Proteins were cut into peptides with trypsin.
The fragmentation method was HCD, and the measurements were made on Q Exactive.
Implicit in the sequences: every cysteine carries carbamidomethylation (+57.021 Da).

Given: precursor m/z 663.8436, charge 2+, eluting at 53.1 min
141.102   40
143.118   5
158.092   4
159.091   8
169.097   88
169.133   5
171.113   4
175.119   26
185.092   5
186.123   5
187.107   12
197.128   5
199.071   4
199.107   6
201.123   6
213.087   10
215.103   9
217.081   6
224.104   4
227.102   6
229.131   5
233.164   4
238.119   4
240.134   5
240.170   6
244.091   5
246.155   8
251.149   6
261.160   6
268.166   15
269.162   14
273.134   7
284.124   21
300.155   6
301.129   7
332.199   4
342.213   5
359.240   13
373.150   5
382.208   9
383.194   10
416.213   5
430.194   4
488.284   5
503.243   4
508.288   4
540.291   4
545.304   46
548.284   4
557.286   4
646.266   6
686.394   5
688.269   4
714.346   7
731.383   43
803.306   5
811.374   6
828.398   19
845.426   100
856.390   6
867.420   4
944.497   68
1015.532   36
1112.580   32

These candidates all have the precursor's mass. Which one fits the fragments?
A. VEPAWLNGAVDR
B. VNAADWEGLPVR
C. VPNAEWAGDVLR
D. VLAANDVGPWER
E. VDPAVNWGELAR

Candidate E: VDPAVNWGELAR.

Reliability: 99%
Annotation:
175.12,y1
246.16,y2
359.24,y3
488.28,y4
545.30,y5
731.38,y6
845.43,y7
944.50,y8
1015.53,y9
1112.58,y10
215.10,b2
383.19,b4
158.09,y1-NH3
229.13,y2-NH3
342.21,y3-NH3
828.40,y7-NH3
548.28,y10-NH3^2
187.11,a2
141.10,int. PA-CO
143.12,int. AV-CO
169.10,int. PA
171.11,int. AV
185.09,int. DP-CO
213.09,int. DP
268.17,int. PAV
273.13,int. NW-CO
284.12,int. DPA
300.16,int. GEL
301.13,int. NW
373.15,int. WGE
382.21,int. PAVN
159.09,W immonium